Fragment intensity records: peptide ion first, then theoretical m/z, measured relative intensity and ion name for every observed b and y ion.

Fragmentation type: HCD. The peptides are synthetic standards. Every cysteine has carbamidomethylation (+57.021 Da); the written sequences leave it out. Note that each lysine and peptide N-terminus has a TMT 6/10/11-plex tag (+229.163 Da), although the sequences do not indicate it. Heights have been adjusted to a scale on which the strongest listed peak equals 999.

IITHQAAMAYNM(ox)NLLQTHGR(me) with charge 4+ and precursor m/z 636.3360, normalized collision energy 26
189.135  60 y1+ | 246.156  130 y2+
306.664  70 y5++ | 347.726  140 b4++
363.206  160 y6++ | 383.215  170 y3+
411.755  999 b5++ | 419.748  130 y7++
447.274  519 b6++ | 482.793  619 b7++
484.263  360 y4+ | 548.313  290 b8++
557.386  200 b3+ | 583.831  470 b9++
607.309  250 y10++ | 612.321  809 y5+
665.363  230 b10++ | 688.841  180 y11++
694.445  290 b4+ | 722.384  460 b11++
724.359  220 y12++ | 725.405  889 y6+
789.879  200 y13++ | 795.902  160 b12++
825.398  350 y14++ | 838.489  190 y7+
852.924  390 b13++ | 860.917  509 y15++
909.466  170 b14++ | 924.946  110 y16++
952.532  110 y8+

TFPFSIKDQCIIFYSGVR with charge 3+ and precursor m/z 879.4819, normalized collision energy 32
175.119  480 y1+ | 331.218  440 b1+
418.241  80 y4+ | 478.286  480 b2+
581.304  80 y5+ | 640.394  240 b7++
697.908  999 b8++ | 722.407  80 b4+
728.373  200 y6+ | 761.937  160 b9++
809.440  120 b5+ | 841.457  200 y7+
841.952  280 b10++ | 857.961  160 y12++
898.495  320 b11++ | 914.503  80 y13++
922.524  80 b6+ | 954.541  160 y8+
955.036  400 b12++ | 958.019  160 y14++
1028.571  240 b13++ | 1031.553  80 y15++
1080.080  799 y16++ | 1110.102  120 b14++
1114.571  160 y9+ | 1153.614  400 y17++
1182.129  80 b16++ | 1231.663  280 b17++
1242.630  879 y10+ | 1357.657  200 y11+

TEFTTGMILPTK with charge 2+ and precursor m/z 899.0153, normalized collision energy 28
331.218  90 b1+ | 376.276  200 y1+
460.260  210 b2+ | 477.323  20 y2+
574.376  999 y3+ | 607.329  130 b3+
687.460  280 y4+ | 708.377  120 b4+
800.544  110 y5+ | 809.424  110 b5+
866.446  110 b6+ | 931.585  40 y6+
988.606  100 y7+ | 997.486  170 b7+
1089.654  60 y8+ | 1110.570  220 b8+
1190.702  50 y9+ | 1223.654  270 b9+
1337.770  30 y10+ | 1421.755  20 b11+
1466.813  20 y11+

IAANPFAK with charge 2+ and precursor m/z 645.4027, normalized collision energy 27
343.254  789 b1+ | 376.276  310 y1+
414.291  450 b2+ | 447.313  240 y2+
485.328  589 b3+ | 599.371  999 b4+
691.434  959 y4+ | 805.477  360 y5+
843.493  110 b6+ | 876.514  320 y6+
914.530  150 b7+ | 947.551  539 y7+

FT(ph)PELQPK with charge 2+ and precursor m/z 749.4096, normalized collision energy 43
376.276  190 y1+ | 377.239  270 b1+
473.328  999 y2+ | 558.253  20 b2+
601.387  40 y3+ | 714.471  50 y4+
843.514  10 y5+ | 940.567  70 y6+

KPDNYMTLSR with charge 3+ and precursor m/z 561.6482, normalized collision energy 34
175.119  559 y1+ | 262.151  80 y2+
294.218  390 b1++ | 375.235  80 y3+
400.258  999 b3++ | 457.279  400 b4++
476.283  160 y4+ | 538.811  350 b5++
587.428  170 b1+ | 604.331  240 b6++
607.323  110 y5+ | 654.855  150 b7++
711.397  50 b8++ | 754.913  120 b9++
770.387  80 y6+ | 884.429  569 y7+
913.551  40 b4+ | 999.456  80 y8+
1096.509  519 y9+

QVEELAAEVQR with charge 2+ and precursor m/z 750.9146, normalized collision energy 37
175.119  758 y1+ | 303.178  161 y2+
358.229  999 b1+ | 402.246  516 y3+
457.297  354 b2+ | 531.289  81 y4+
586.340  403 b3+ | 602.326  145 y5+
673.363  226 y6+ | 715.382  967 b4+
786.447  387 y7+ | 828.466  628 b5+
899.504  612 b6+ | 915.489  354 y8+
970.541  435 b7+ | 1044.532  435 y9+
1099.583  500 b8+ | 1143.600  596 y10+
1198.652  97 b9+

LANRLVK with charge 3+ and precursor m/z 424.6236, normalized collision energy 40
342.721  160 b4++ | 343.254  310 b1+
376.276  999 y1+ | 399.263  50 b5++
414.291  290 b2+ | 448.798  60 b6++
465.308  80 y6++ | 475.344  410 y2+
528.334  190 b3+ | 588.428  170 y3+

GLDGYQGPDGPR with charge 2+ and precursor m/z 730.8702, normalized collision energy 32
175.119  60 y1+ | 272.172  20 y2+
287.192  40 b1+ | 329.193  999 y3+
400.276  50 b2+ | 515.303  360 b3+
541.273  10 y5+ | 572.324  40 b4+
598.294  40 y6+ | 726.353  10 y7+
735.387  80 b5+ | 863.446  110 b6+
920.468  70 b7+ | 946.438  240 y9+
1061.465  30 y10+ | 1132.547  400 b9+
1174.549  10 y11+ | 1189.569  30 b10+
1286.621  10 b11+

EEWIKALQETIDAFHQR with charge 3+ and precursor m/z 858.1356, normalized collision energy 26
175.119  200 y1+ | 572.842  200 b5++
608.361  400 b6++ | 658.342  999 y5+
664.903  599 b7++ | 728.932  200 b8++
793.453  400 b9++ | 958.032  999 b12++
987.501  200 y8+ | 1244.602  200 y10+

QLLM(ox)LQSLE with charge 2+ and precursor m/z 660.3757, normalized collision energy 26
148.060  197 y1+ | 261.145  325 y2+
348.177  186 y3+ | 358.229  46 b1+
471.313  105 b2+ | 476.235  70 y4+
584.397  360 b3+ | 589.319  35 y5+
731.432  999 b4+ | 736.355  12 y6+
844.516  581 b5+ | 972.575  651 b6+
1059.607  441 b7+

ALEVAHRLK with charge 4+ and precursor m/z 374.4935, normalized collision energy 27
261.511  50 y4+++ | 285.190  80 y5+++
301.207  210 b1+ | 318.213  40 y6+++
323.234  40 y3++ | 361.228  20 y7+++
373.899  10 b8+++ | 376.276  90 y1+
391.764  360 y4++ | 414.291  360 b2+
427.282  999 y5++ | 476.816  420 y6++
489.360  30 y2+ | 541.338  110 y7++
543.334  460 b3+ | 642.402  80 b4+
713.440  10 b5+